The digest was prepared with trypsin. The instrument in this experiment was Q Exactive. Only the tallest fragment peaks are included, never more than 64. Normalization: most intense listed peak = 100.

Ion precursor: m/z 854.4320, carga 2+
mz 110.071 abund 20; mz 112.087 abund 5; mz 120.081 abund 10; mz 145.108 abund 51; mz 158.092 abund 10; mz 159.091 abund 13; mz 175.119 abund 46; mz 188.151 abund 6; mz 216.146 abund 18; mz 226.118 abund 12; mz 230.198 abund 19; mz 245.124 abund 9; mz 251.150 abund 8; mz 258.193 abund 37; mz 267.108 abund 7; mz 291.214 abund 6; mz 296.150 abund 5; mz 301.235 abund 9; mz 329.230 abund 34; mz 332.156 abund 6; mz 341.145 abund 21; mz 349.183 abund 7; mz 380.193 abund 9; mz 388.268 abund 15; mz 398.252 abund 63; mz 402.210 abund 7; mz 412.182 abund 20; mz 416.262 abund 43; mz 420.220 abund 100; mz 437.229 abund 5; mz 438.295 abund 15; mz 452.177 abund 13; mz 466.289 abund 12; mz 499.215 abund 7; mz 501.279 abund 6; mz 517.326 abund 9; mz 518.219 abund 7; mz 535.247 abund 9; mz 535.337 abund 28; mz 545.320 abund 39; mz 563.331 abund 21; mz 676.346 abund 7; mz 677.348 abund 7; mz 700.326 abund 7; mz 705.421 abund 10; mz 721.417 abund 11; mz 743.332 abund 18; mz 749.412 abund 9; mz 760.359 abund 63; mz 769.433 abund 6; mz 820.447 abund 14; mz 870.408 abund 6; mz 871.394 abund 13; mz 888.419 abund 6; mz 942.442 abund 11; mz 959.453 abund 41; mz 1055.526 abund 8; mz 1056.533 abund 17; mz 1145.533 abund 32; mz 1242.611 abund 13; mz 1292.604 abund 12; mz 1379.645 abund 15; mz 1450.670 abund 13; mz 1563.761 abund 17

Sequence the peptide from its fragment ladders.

Converting the precursor at m/z 854.4320 (2+) to neutral mass gives 1706.849 Da.

y ladder from the C-terminus, baseline water + proton = 19.018:
y1 175.119: +156.101 = R
y3 349.183: +174.064 = tentatively S + S
y4 420.220: +71.037 = A
y5 535.247: +115.027 = D
y7 760.359: +225.112 = a gap that may be P + Q (this step gives no order)
y8 888.419: +128.060 = Q
y9 959.453: +71.034 = A
y10 1145.533: +186.080 = W
y11 1292.604: +147.071 = F
y12 1379.645: +87.041 = S
y13 1450.670: +71.025 = A
Last y ion to whole peptide (MH+): 257.19 = L/I with the terminal +144.10

b series, read from the N-terminus, starting from a proton (1.007):
b1 258.193: +257.186 = L/I with the terminal +144.10
b2 329.230: +71.037 = A
b3 416.262: +87.032 = S
b4 563.331: +147.069 = F
b5 749.412: +186.081 = W
b6 820.447: +71.035 = A

These steps get as far as (+144.10)-LASFWAQ(225.112 Da)DA(174.064 Da)R, leaving the gaps open. Read L as L or I.

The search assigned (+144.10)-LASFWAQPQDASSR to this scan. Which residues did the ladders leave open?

PQ weighs 225.111, for the gap of 225.112.
SS weighs 174.064, for the gap of 174.064.
The whole peptide comes to 1706.850 Da, against 1706.849 measured.

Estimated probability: 99%
Peak assignments: y1 +R 175.119, y3 +SS 349.183, y4 +A 420.220, y5 +D 535.247, y7 +PQ 760.359, y8 +Q 888.419, y9 +A 959.453, y10 +W 1145.533, y11 +F 1292.604, y12 +S 1379.645, y13 +A 1450.670, b1 +(+144.10)-L 258.193, b2 +A 329.230, b3 +S 416.262, b4 +F 563.331, b5 +W 749.412, b6 +A 820.447, y1-NH3 158.092, y2-NH3 245.124, y3-NH3 332.156, y4-H2O 402.210, y5-NH3 518.219, y7-NH3 743.332, y8-H2O 870.408, y8-NH3 871.394, b3-H2O 398.252, b4-H2O 545.320, a1 230.198, a2 301.235, a3 388.268, a4 535.337, a5 721.417, internal-QP 226.118, internal-PQD 341.145, internal-PQDA 412.182, internal-PQDAS 499.215, imm. R-NH3 112.087, imm. F 120.081, imm. W 159.091, cleaved tag 145.108